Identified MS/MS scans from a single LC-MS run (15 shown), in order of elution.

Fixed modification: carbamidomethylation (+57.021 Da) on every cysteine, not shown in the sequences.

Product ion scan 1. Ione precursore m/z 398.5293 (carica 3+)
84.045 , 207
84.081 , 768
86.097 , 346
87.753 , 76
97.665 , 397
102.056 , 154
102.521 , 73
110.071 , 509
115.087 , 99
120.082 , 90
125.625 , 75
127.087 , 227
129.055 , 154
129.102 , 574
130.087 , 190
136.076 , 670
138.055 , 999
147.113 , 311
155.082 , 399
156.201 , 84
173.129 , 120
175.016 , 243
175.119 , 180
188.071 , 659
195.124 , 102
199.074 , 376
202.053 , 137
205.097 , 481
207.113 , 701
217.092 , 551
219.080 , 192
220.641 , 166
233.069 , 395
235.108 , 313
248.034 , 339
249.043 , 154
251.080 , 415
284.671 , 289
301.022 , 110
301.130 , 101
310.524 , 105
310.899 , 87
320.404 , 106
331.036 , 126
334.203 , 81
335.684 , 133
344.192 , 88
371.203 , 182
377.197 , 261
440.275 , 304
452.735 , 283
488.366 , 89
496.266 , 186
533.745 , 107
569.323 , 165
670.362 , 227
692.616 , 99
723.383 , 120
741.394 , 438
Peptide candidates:
1. AM(ox)AYATEHRK | 99%
Molecular formula: C50H80N16O16S | Precursor error: +0.1 ppm | Intensity explained: 40% | Precursor neutral mass: 1192.566 Da
Labelled peaks: 147.113 (y1 +K), 440.275 (y3 +HR), 220.641 (y3^2), 569.323 (y4 +E), 670.362 (y5 +T), 335.684 (y5^2), 741.394 (y6 +A), 371.203 (y6^2), 452.735 (y7^2 +Y), 219.080 (b2 +AM(ox)), 129.102 (y1-H2O), 130.087 (y1-NH3), 723.383 (y6-H2O), 155.082 (b2-CH4SO), 377.197 (precursor-CH4SO^3), 84.045 (E-H2O immonium), 84.081 (K-NH3 immonium), 102.056 (E immonium), 110.071 (H immonium), 136.076 (Y immonium)

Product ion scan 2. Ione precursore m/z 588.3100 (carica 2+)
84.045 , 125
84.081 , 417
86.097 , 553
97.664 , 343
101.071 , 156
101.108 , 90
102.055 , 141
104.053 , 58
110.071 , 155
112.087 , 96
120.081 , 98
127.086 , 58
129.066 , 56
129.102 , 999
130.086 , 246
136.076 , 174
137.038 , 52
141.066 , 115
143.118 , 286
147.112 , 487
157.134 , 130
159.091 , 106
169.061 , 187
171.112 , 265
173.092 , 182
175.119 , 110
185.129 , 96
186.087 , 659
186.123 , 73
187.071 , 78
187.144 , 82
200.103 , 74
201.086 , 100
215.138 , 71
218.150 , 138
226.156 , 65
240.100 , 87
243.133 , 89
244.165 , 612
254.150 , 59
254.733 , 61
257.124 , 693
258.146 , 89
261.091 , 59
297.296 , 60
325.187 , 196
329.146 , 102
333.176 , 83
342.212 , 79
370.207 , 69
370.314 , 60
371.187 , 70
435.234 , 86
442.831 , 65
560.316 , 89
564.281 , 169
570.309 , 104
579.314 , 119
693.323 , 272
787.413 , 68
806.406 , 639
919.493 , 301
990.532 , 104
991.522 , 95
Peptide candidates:
1. ANAILEECKK | 99%
Molecular formula: C49H86N14O17S | Precursor error: +3.3 ppm | Intensity explained: 55% | Precursor neutral mass: 1174.605 Da
Labelled peaks: 147.112 (y1 +K), 435.234 (y3 +CK), 564.281 (y4 +E), 693.323 (y5 +E), 806.406 (y6 +L), 919.493 (y7 +I), 990.532 (y8 +A), 186.087 (b2 +AN), 257.124 (b3 +A), 370.207 (b4 +I), 129.102 (y1-H2O), 130.086 (y1-NH3), 169.061 (b2-NH3), 240.100 (b3-NH3), 342.212 (a4), 84.045 (E-H2O immonium), 84.081 (K-NH3 immonium), 86.097 (L/I immonium), 101.108 (K immonium), 102.055 (E immonium)

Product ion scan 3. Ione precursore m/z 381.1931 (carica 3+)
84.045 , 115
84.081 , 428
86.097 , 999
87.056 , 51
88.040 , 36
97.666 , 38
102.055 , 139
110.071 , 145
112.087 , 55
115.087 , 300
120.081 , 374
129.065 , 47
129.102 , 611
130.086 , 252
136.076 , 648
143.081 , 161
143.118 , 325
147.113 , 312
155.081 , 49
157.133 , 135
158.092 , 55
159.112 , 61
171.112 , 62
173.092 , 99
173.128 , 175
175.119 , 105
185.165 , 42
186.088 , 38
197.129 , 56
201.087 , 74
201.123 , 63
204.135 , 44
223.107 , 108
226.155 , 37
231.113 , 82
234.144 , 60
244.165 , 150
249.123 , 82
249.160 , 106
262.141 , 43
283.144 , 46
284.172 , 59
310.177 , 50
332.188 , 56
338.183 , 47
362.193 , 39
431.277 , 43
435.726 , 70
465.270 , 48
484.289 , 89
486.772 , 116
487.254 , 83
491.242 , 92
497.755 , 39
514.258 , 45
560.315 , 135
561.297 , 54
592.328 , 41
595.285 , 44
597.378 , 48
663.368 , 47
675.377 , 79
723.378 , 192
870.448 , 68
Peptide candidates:
1. AAEFYERAGK | 99%
Molecular formula: C51H76N14O16 | Precursor error: +1.0 ppm | Intensity explained: 49% | Precursor neutral mass: 1140.557 Da
Labelled peaks: 147.113 (y1 +K), 204.135 (y2 +G), 431.277 (y4 +RA), 560.315 (y5 +E), 723.378 (y6 +Y), 362.193 (y6^2), 870.448 (y7 +F), 435.726 (y7^2), 143.081 (b2 +AA), 129.102 (y1-H2O), 130.086 (y1-NH3), 491.242 (y8-H2O^2), 115.087 (a2), 84.045 (E-H2O immonium), 84.081 (K-NH3 immonium), 102.055 (E immonium), 112.087 (R-NH3 immonium), 120.081 (F immonium), 136.076 (Y immonium)

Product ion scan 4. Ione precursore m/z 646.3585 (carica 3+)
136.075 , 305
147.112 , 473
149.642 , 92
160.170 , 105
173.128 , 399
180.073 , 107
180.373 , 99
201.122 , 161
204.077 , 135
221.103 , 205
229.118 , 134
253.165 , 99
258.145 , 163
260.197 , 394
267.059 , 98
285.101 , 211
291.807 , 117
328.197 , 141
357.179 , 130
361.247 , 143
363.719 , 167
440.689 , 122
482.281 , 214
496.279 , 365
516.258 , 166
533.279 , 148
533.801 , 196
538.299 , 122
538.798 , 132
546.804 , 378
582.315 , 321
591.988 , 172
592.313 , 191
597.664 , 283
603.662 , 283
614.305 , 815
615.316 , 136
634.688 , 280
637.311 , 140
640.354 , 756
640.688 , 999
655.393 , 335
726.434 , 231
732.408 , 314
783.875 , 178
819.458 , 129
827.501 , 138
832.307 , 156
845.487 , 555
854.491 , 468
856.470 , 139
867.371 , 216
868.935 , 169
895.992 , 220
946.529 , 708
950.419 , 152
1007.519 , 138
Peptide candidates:
1. LRGSLQAQHTLATRGAEK | 90%
Molecular formula: C81H141N29O26 | Precursor error: -3.4 ppm | Intensity explained: 46% | Precursor neutral mass: 1936.054 Da
Labelled peaks: 147.112 (y1 +K), 732.408 (y7), 845.487 (y8 +L), 946.529 (y9 +T), 655.393 (b6), 328.197 (b6^2), 726.434 (b7 +A), 363.719 (b7^2), 854.491 (b8 +Q), 496.279 (b9^2 +H), 546.804 (b10^2 +T), 895.992 (b17^2), 258.145 (y2-H2O), 253.165 (b2-NH3), 538.299 (b10-NH3^2), 640.354 (precursor-H2O^3), 640.688 (precursor-NH3^3), 538.798 (b10-NH3^2 13C)

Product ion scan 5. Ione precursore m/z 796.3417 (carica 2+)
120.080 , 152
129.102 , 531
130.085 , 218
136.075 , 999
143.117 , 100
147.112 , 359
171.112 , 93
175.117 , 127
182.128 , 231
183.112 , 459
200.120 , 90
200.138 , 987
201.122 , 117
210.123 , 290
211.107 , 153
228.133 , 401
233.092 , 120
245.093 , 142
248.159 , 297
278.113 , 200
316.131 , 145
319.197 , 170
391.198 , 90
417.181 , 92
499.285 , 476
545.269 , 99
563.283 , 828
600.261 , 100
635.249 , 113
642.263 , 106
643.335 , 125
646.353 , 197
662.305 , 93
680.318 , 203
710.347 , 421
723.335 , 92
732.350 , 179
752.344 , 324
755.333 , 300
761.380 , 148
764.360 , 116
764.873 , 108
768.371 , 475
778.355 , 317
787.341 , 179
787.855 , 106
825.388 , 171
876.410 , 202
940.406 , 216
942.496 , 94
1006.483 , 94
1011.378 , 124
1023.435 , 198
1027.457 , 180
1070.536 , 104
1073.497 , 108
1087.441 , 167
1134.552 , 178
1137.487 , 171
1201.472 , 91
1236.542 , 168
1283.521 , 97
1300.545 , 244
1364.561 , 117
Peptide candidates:
1. QVYNM(ox)DDFPM(ox)ATK | 99%
Molecular formula: C68H102N16O24S2 | Precursor error: -0.4 ppm | Intensity explained: 65% | Precursor neutral mass: 1590.669 Da
Labelled peaks: 147.112 (y1 +K), 248.159 (y2 +T), 319.197 (y3 +A), 563.283 (y5 +PM(ox)), 710.347 (y6 +F), 825.388 (y7 +D), 940.406 (y8 +D), 1087.441 (y9 +M(ox)), 1201.472 (y10 +N), 1364.561 (y11 +Y), 228.133 (b2 +QV), 391.198 (b3 +Y), 129.102 (y1-H2O), 130.085 (y1-NH3), 499.285 (y5-CH4SO), 545.269 (y5-H2O), 646.353 (y6-CH4SO), 761.380 (y7-CH4SO), 876.410 (y8-CH4SO), 1023.435 (y9-CH4SO), 1137.487 (y10-CH4SO), 1300.545 (y11-CH4SO), 210.123 (b2-H2O), 211.107 (b2-NH3), 635.249 (b5-NH3), 1011.378 (b8-H2O), 200.138 (a2), 787.341 (precursor-H2O^2), 245.093 (int(PM(ox))), 278.113 (int(YN)), 316.131 (int(PM(ox)A)), 417.181 (int(PM(ox)AT)), 120.080 (F immonium), 136.075 (Y immonium)

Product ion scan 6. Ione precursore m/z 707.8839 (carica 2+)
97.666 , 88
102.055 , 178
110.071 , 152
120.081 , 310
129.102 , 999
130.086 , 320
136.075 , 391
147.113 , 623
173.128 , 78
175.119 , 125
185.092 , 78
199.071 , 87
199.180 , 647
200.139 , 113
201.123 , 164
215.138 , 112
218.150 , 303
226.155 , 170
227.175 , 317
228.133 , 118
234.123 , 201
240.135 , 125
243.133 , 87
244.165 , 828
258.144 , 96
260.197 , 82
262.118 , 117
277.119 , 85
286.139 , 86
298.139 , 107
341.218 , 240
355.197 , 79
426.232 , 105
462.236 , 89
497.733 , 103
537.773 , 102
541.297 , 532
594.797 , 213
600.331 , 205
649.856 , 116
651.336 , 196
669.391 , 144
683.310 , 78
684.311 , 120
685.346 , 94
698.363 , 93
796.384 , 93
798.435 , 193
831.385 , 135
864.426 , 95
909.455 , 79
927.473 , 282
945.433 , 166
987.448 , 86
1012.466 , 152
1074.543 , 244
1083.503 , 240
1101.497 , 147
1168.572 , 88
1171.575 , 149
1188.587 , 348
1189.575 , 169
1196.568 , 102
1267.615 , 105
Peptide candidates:
1. ILNFEEKPAEPK | 99%
Molecular formula: C65H103N15O20 | Precursor error: +2.0 ppm | Intensity explained: 64% | Precursor neutral mass: 1413.753 Da
Labelled peaks: 147.113 (y1 +K), 244.165 (y2 +P), 541.297 (y5 +PAE), 669.391 (y6 +K), 798.435 (y7 +E), 927.473 (y8 +E), 1074.543 (y9 +F), 537.773 (y9^2), 1188.587 (y10 +N), 594.797 (y10^2), 651.336 (y11^2 +L), 227.175 (b2 +IL), 341.218 (b3 +N), 129.102 (y1-H2O), 130.086 (y1-NH3), 226.155 (y2-H2O), 355.197 (y3-H2O), 426.232 (y4-H2O), 199.180 (a2), 200.139 (int(LN-CO)), 228.133 (int(LN)), 234.123 (int(NF-CO)), 240.135 (int(EK-H2O)), 258.144 (int(EK)), 262.118 (int(NF)), 277.119 (int(FE)), 298.139 (int(PAE)), 102.055 (E immonium), 120.081 (F immonium)

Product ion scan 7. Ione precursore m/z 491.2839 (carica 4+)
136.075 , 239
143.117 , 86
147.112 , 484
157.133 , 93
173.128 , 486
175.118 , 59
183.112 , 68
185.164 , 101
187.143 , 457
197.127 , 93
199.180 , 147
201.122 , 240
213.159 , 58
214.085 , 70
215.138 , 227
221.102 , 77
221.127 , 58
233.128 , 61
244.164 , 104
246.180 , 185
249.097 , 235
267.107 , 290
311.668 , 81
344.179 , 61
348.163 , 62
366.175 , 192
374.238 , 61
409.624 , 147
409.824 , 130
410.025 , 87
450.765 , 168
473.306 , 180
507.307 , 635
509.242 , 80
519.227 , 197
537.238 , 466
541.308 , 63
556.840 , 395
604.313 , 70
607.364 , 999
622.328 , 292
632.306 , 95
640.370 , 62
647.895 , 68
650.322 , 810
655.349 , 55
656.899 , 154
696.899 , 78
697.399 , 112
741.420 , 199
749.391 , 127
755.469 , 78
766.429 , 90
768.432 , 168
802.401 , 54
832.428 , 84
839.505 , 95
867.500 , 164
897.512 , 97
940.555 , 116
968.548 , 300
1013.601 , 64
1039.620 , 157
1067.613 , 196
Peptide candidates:
1. EHVGGGLVTVLVRGDVGAVK | 99%
Molecular formula: C86H148N26O26 | Precursor error: +0.3 ppm | Intensity explained: 63% | Precursor neutral mass: 1961.106 Da
Labelled peaks: 147.112 (y1 +K), 246.180 (y2 +V), 374.238 (y4 +GA), 473.306 (y5 +V), 450.765 (y9^2), 1013.601 (y10 +L), 507.307 (y10^2), 556.840 (y11^2 +V), 607.364 (y12^2 +T), 656.899 (y13^2 +V), 267.107 (b2 +EH), 366.175 (b3 +V), 537.238 (b6 +GGG), 650.322 (b7 +L), 749.391 (b8 +V), 647.895 (y13-H2O^2), 839.505 (y18-H2O^2), 249.097 (b2-H2O), 348.163 (b3-H2O), 519.227 (b6-H2O), 632.306 (b7-H2O), 832.428 (b9-H2O), 509.242 (a6), 622.328 (a7), 173.128 (int(VT-CO)), 183.112 (int(VT-H2O)), 185.164 (int(LV-CO)), 201.122 (int(VT)), 213.159 (int(LV))

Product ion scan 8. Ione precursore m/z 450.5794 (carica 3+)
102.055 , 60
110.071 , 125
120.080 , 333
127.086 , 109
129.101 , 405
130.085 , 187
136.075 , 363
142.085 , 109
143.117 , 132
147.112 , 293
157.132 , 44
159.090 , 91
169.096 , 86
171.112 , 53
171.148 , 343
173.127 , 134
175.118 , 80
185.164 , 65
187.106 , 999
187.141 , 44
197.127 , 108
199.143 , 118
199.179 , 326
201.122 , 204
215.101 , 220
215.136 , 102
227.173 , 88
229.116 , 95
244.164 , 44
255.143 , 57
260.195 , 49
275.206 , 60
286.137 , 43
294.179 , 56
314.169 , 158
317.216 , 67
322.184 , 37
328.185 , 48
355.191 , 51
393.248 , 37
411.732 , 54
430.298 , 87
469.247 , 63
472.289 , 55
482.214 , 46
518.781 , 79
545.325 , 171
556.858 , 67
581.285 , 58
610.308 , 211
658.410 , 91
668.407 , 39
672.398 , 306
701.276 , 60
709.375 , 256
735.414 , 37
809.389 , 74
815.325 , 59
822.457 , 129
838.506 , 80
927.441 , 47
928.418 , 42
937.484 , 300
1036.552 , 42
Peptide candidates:
1. DVVVDIVCFRK | 99%
Molecular formula: C60H100N16O17S | Precursor error: -0.7 ppm | Intensity explained: 45% | Precursor neutral mass: 1348.716 Da
Labelled peaks: 147.112 (y1 +K), 610.308 (y4 +CFR), 709.375 (y5 +V), 355.191 (y5^2), 822.457 (y6 +I), 411.732 (y6^2), 937.484 (y7 +D), 469.247 (y7^2), 1036.552 (y8 +V), 518.781 (y8^2), 215.101 (b2 +DV), 314.169 (b3 +V), 129.101 (y1-H2O), 130.085 (y1-NH3), 187.106 (a2), 328.185 (int(VDI)), 120.080 (F immonium)

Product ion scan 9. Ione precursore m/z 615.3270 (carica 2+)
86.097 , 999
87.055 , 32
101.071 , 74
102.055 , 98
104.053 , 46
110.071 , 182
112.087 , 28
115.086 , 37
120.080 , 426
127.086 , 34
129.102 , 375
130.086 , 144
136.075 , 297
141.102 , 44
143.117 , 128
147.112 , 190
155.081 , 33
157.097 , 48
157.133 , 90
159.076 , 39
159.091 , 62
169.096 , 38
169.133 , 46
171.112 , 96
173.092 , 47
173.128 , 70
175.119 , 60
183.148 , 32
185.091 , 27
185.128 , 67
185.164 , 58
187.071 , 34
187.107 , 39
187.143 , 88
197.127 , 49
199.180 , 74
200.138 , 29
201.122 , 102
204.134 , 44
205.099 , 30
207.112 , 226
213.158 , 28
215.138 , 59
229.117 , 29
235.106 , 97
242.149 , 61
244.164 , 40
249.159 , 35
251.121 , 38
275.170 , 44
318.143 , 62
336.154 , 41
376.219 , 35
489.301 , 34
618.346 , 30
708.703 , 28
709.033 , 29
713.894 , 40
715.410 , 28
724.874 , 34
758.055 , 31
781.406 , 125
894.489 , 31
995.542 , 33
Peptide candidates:
1. SFTIYELTAGK | 99%
Molecular formula: C57H88N12O18 | Precursor error: +4.5 ppm | Intensity explained: 64% | Precursor neutral mass: 1228.639 Da
Labelled peaks: 147.112 (y1 +K), 204.134 (y2 +G), 275.170 (y3 +A), 376.219 (y4 +T), 489.301 (y5 +L), 618.346 (y6 +E), 781.406 (y7 +Y), 894.489 (y8 +I), 995.542 (y9 +T), 235.106 (b2 +SF), 336.154 (b3 +T), 129.102 (y1-H2O), 130.086 (y1-NH3), 187.107 (y2-NH3), 318.143 (b3-H2O), 207.112 (a2), 155.081 (int(TA-H2O)), 173.092 (int(TA)), 187.143 (int(TI-CO)), 197.127 (int(TI-H2O)), 215.138 (int(TI)), 86.097 (L/I immonium), 102.055 (E immonium), 120.080 (F immonium), 136.075 (Y immonium)

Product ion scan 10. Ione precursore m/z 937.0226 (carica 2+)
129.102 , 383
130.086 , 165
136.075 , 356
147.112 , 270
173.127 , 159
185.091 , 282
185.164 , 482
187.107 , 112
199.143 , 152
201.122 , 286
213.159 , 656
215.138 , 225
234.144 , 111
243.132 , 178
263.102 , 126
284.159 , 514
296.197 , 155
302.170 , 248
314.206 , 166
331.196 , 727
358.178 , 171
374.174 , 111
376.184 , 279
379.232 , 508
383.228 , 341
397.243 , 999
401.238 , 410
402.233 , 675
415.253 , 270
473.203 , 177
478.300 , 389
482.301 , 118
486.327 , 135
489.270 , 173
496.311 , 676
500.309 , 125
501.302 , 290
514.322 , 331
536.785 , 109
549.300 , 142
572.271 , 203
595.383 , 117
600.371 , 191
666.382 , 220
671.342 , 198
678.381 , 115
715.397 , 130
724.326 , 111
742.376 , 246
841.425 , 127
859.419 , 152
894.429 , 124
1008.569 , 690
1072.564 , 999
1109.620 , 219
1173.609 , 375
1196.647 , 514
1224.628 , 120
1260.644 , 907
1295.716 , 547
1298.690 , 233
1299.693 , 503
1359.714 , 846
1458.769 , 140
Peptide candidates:
1. VITTVVSTPM(ox)IDVVAPSK | 99%
Molecular formula: C83H145N19O27S | Precursor error: +1.5 ppm | Intensity explained: 76% | Precursor neutral mass: 1872.031 Da
Labelled peaks: 147.112 (y1 +K), 234.144 (y2 +S), 331.196 (y3 +P), 402.233 (y4 +A), 501.302 (y5 +V), 600.371 (y6 +V), 715.397 (y7 +D), 1072.564 (y10 +PM(ox)I), 536.785 (y10^2), 1173.609 (y11 +T), 1260.644 (y12 +S), 1359.714 (y13 +V), 1458.769 (y14 +V), 213.159 (b2 +VI), 314.206 (b3 +T), 415.253 (b4 +T), 514.322 (b5 +V), 129.102 (y1-H2O), 130.086 (y1-NH3), 1008.569 (y10-CH4SO), 1109.620 (y11-CH4SO), 1196.647 (y12-CH4SO), 1295.716 (y13-CH4SO), 296.197 (b3-H2O), 397.243 (b4-H2O), 496.311 (b5-H2O), 595.383 (b6-H2O), 185.164 (a2), 486.327 (a5), 173.127 (int(TV-CO)), 185.091 (int(PS)), 187.107 (int(VS)), 199.143 (int(VV)), 201.122 (int(TV)), 215.138 (int(IT)), 284.159 (int(TTV-H2O)), 302.170 (int(TTV)), 358.178 (int(PM(ox)I)), 401.238 (int(TTVV)), 473.203 (int(PM(ox)ID)), 572.271 (int(PM(ox)IDV)), 671.342 (int(PM(ox)IDVV))

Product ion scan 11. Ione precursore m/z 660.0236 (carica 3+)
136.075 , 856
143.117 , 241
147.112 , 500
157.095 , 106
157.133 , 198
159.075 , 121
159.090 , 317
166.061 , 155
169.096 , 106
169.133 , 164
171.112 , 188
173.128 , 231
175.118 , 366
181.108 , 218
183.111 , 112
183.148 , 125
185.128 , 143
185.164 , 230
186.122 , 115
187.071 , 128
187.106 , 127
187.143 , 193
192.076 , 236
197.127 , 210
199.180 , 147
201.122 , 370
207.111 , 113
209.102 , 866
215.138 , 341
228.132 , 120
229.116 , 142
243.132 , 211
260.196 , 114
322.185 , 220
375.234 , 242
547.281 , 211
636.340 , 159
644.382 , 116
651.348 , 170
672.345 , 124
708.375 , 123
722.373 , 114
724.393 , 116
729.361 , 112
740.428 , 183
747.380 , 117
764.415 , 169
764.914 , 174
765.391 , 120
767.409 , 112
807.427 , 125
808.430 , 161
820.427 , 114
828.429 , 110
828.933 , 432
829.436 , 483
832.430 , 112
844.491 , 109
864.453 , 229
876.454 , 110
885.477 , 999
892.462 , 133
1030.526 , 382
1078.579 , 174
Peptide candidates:
1. AHLELLRDPSWLGDVTR | 90%
Molecular formula: C88H140N26O26 | Precursor error: +2.9 ppm | Intensity explained: 39% | Precursor neutral mass: 1977.049 Da
Labelled peaks: 175.118 (y1 +R), 375.234 (y3 +VT), 547.281 (y5 +GD), 1030.526 (y9), 764.415 (y13^2), 828.933 (y14^2 +E), 885.477 (y15^2 +L), 636.340 (y16^3 +H), 209.102 (b2 +AH), 322.185 (b3 +L), 828.429 (y7-H2O), 820.427 (y14-NH3^2), 181.108 (a2), 159.090 (W immonium), 764.914 (y13^2 13C), 829.436 (y14^2 13C)

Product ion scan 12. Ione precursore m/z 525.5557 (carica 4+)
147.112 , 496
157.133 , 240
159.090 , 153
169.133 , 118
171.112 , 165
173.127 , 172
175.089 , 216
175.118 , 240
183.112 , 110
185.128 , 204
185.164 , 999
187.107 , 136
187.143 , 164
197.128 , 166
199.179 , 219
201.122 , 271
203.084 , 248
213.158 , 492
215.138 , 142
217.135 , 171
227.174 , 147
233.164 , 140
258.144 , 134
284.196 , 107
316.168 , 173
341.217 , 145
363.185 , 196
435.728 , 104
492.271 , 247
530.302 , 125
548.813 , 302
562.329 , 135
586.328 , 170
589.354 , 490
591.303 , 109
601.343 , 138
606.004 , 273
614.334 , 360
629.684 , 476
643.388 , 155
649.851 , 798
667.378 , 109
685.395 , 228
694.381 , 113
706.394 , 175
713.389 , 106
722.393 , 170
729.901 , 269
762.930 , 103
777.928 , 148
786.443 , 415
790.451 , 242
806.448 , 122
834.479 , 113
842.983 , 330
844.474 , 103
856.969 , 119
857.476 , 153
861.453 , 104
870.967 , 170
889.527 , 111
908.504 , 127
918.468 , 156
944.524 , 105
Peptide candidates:
1. VLAMILAGGRGSRLDILSEK | 99%
Molecular formula: C91H163N27O27S | Precursor error: +0.2 ppm | Intensity explained: 40% | Precursor neutral mass: 2098.194 Da
Labelled peaks: 147.112 (y1 +K), 363.185 (y3 +SE), 589.354 (y5 +IL), 694.381 (y13^2), 729.901 (y14^2 +A), 786.443 (y15^2 +L), 842.983 (y16^2 +I), 562.329 (y16^3), 908.504 (y17^2 +M), 606.004 (y17^3), 629.684 (y18^3 +A), 667.378 (y19^3 +L), 213.158 (b2 +VL), 284.196 (b3 +A), 258.144 (y2-H2O), 777.928 (y15-NH3^2), 185.164 (a2), 316.168 (int(LAM))

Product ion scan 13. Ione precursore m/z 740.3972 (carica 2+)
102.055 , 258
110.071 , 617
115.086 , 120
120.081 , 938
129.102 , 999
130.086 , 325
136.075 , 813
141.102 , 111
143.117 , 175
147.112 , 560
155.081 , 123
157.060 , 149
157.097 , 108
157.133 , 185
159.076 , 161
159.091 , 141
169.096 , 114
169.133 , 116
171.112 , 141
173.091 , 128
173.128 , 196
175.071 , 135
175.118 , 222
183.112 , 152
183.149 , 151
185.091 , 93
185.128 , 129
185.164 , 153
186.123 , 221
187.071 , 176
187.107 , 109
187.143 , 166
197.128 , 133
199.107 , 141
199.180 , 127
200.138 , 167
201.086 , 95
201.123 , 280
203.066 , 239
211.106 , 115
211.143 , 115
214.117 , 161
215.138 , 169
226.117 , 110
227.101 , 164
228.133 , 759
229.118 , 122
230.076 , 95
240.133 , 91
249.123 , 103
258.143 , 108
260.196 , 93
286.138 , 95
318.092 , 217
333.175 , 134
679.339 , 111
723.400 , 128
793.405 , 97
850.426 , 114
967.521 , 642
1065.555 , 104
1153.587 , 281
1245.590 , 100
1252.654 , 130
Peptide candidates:
1. INVGEPFTFASGIK | 90%
Molecular formula: C69H106N16O20 | Precursor error: +2.0 ppm | Intensity explained: 41% | Precursor neutral mass: 1478.780 Da
Labelled peaks: 147.112 (y1 +K), 260.196 (y2 +I), 723.400 (y7), 967.521 (y9 +PF), 1153.587 (y11 +GE), 1252.654 (y12 +V), 228.133 (b2 +IN), 129.102 (y1-H2O), 130.086 (y1-NH3), 211.106 (b2-NH3), 200.138 (a2), 240.133 (int(SGI-H2O)), 258.143 (int(SGI)), 286.138 (int(VGE)), 102.055 (E immonium), 120.081 (F immonium)

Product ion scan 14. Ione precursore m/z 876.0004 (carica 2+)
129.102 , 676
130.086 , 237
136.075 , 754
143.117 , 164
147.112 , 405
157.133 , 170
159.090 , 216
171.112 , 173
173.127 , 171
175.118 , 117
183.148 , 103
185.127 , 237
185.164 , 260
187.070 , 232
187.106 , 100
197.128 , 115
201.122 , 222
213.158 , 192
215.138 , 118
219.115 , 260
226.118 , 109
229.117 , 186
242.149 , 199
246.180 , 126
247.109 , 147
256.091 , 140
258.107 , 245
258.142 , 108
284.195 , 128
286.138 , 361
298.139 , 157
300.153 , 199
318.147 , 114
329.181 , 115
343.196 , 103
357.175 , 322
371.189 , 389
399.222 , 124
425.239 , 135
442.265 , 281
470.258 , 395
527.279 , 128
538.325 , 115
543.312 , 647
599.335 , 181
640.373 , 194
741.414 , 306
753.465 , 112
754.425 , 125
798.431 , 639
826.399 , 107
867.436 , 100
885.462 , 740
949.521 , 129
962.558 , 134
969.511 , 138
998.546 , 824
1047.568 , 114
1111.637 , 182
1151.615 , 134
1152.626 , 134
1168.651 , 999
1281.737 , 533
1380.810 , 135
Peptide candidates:
1. LAGEVIGILSGPTPAEVK | 99%
Molecular formula: C79H135N19O25 | Precursor error: -0.8 ppm | Intensity explained: 74% | Precursor neutral mass: 1749.986 Da
Labelled peaks: 147.112 (y1 +K), 246.180 (y2 +V), 543.312 (y5 +PAE), 741.414 (y7 +PT), 798.431 (y8 +G), 885.462 (y9 +S), 998.546 (y10 +L), 1111.637 (y11 +I), 1168.651 (y12 +G), 1281.737 (y13 +I), 1380.810 (y14 +V), 185.127 (b2 +LA), 242.149 (b3 +G), 371.189 (b4 +E), 470.258 (b5 +V), 129.102 (y1-H2O), 130.086 (y1-NH3), 1151.615 (y12-NH3), 157.133 (a2), 343.196 (a4), 442.265 (a5), 143.117 (int(IG-CO)), 171.112 (int(IG)), 173.127 (int(LS-CO)), 185.164 (int(VI-CO)), 187.070 (int(GE)), 201.122 (int(LS)), 213.158 (int(VI)), 229.117 (int(EV)), 258.107 (int(AGE)), 258.142 (int(LSG)), 284.195 (int(IGI)), 286.138 (int(GEV)), 298.139 (int(PAE)), 300.153 (int(AEV)), 357.175 (int(AGEV)), 399.222 (int(GEVI)), 1152.626 (y12-NH3 13C)

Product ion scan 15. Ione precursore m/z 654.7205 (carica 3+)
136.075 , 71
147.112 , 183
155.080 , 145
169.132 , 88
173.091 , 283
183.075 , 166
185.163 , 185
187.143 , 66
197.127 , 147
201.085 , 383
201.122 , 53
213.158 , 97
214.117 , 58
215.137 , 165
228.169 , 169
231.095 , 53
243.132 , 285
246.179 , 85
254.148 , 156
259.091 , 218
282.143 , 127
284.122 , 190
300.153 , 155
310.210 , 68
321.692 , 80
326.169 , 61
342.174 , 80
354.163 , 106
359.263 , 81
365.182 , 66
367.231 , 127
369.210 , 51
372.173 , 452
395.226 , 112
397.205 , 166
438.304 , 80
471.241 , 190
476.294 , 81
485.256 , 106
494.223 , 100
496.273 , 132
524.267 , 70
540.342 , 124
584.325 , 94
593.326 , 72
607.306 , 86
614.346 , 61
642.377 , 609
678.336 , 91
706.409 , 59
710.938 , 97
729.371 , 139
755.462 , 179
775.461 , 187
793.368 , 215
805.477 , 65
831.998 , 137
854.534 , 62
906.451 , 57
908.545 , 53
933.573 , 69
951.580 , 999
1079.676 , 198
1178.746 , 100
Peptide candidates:
1. EAVIEEIVKPVLPADLVK | 99%
Molecular formula: C91H156N20O27 | Precursor error: -2.7 ppm | Intensity explained: 80% | Precursor neutral mass: 1961.140 Da
Labelled peaks: 147.112 (y1 +K), 246.179 (y2 +V), 359.263 (y3 +L), 642.377 (y6 +PAD), 321.692 (y6^2), 755.462 (y7 +L), 854.534 (y8 +V), 951.580 (y9 +P), 476.294 (y9^2), 1079.676 (y10 +K), 540.342 (y10^2), 1178.746 (y11 +V), 710.938 (y13^2 +EI), 775.461 (y14^2 +E), 831.998 (y15^2 +I), 201.085 (b2 +EA), 300.153 (b3 +V), 228.169 (y2-H2O), 933.573 (y9-H2O), 908.545 (y17-NH3^2), 183.075 (b2-H2O), 282.143 (b3-H2O), 395.226 (b4-H2O), 524.267 (b5-H2O), 173.091 (a2), 169.132 (int(PV-CO)), 185.163 (int(VI-CO)), 197.127 (int(PV)), 213.158 (int(VI)), 215.137 (int(IE-CO)), 231.095 (int(EE-CO)), 243.132 (int(IE)), 259.091 (int(EE)), 284.122 (int(PAD)), 310.210 (int(PVL)), 354.163 (int(IEE-H2O)), 372.173 (int(IEE)), 397.205 (int(LPAD)), 438.304 (int(IVKP)), 471.241 (int(VIEE)), 485.256 (int(IEEI)), 496.273 (int(PADLV)), 593.326 (int(PVLPAD))

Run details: Digestion protease: trypsin. Data were collected with HCD fragmentation on Q Exactive Plus.